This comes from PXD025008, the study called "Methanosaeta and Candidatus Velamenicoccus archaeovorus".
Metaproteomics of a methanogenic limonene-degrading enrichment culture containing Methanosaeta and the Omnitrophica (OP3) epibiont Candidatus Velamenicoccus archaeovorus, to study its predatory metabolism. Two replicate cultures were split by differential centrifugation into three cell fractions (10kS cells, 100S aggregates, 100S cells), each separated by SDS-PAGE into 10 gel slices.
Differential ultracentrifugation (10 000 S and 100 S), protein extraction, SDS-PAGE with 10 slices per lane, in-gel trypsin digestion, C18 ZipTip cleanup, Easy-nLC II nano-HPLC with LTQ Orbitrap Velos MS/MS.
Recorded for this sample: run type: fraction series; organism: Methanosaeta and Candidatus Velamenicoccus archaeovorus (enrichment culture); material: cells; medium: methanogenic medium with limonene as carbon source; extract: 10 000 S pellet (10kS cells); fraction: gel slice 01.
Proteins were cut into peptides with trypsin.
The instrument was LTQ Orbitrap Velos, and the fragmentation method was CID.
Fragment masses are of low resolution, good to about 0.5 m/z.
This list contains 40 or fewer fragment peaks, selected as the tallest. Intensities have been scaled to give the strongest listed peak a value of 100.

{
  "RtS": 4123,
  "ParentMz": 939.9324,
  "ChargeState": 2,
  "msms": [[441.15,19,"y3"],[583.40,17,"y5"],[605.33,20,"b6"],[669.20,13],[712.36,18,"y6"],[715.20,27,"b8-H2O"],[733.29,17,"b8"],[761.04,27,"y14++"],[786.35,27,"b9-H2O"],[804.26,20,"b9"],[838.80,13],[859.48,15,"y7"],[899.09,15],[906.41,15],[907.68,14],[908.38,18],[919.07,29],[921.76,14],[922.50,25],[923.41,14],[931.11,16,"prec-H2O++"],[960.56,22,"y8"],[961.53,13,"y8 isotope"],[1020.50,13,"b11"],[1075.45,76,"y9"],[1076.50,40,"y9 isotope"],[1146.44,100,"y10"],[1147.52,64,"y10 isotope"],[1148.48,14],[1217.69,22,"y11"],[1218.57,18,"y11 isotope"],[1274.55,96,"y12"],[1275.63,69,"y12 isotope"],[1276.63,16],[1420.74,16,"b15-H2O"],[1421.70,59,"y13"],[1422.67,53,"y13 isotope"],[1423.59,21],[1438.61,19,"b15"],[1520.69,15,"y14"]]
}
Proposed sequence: ATGEVM(ox)GAADTFEAAFFK (prob. 0.99)
Neutral mass: 1877.850 Da